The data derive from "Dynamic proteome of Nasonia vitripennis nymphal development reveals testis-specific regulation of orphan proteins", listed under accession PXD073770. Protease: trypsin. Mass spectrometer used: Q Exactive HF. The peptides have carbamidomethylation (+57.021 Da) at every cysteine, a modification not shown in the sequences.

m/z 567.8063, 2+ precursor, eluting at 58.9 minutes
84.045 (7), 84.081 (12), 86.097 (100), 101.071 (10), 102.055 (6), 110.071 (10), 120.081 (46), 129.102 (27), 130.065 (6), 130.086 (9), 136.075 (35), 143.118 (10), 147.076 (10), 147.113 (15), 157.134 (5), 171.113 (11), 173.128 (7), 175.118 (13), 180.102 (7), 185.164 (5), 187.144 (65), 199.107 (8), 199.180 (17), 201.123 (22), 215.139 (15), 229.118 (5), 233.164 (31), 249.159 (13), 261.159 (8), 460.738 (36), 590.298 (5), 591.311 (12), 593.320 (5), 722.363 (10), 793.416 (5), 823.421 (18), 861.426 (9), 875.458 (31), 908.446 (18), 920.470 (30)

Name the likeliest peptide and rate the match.
1. TIPTELEGFK, 0.99

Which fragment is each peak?
147.113 y1
593.320 y5
722.363 y6
823.421 y7
920.470 y8
460.738 y8^2+
215.139 b2
129.102 y1-H2O
130.086 y1-NH3
187.144 a2
171.113 int(PT-CO)
199.107 int(PT)
84.045 E-H2O immonium
84.081 K-NH3 immonium
86.097 L/I immonium
102.055 E immonium
120.081 F immonium

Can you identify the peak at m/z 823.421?
The signal at m/z 823.421 corresponds to y7, namely the last 7 residues (TELEGFK), charge 1+.

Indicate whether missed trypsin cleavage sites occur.
Missed sites: 0.

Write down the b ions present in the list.
b2.